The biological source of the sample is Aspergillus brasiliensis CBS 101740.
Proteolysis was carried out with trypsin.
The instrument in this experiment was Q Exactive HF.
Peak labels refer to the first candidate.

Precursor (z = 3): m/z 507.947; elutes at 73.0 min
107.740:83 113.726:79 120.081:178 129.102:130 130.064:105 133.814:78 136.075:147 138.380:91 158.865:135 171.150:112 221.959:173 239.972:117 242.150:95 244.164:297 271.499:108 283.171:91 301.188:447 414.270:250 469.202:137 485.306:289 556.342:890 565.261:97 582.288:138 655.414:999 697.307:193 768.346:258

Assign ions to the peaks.
655.414 (y7), 556.342 (y6), 301.188 (y3), 244.164 (y2), 485.306 (y5), 768.346 (b7), 414.270 (y4), 697.307 (b6), 582.288 (b5), 469.202 (b4), 129.102 (y1-H2O), 565.261 (b5-NH3), 242.150 (int QL)

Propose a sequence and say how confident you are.
* NPEQLDAVVAALGPK: very strong

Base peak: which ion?
Ion: y7. m/z: 655.414. Corresponds to the last 7 residues (VAALGPK), charge 1+.